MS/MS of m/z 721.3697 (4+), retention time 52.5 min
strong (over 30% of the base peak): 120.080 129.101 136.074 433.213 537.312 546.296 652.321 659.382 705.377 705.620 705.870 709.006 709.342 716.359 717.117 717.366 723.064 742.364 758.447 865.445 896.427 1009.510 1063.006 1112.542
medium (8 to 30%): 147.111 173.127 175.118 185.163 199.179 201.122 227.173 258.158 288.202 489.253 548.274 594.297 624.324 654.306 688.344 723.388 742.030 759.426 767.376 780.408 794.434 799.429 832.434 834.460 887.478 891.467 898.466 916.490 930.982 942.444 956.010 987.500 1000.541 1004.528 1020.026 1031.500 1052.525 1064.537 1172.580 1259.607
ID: RANFYKENEAM(+15.99)LRENIEVILSNGR (very likely)
Formula: C123H200N38O40S; Calculated monoisotopic mass: 2881.4505 Da; Bonds covered: 10 of 23; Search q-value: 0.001; Order taken from the database: R1-F4, N8-I16, S21-G23
Assigned peaks: Imm-F 120.080; Imm-Y 136.074; y1 175.118; y4 433.213; b4 489.253; y5 546.296; a5 624.324; b5 652.321; y6 659.382; b17+++ 709.006; b17+++ iso1 709.342; parent-NH3++++ 717.117; parent-NH3++++ iso1 717.366; b18+++ 742.030; b18+++ iso1 742.364; y7 758.447; b6 780.408; y8 887.478; y17++ 987.500; b17++ 1063.006; b18++ 1112.542

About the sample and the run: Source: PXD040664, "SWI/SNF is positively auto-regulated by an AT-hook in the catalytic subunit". The sample derives from Saccharomyces cerevisiae. Protein cleavage by trypsin. For these measurements the instrument was LTQ Orbitrap Elite and fragmentation was done by HCD.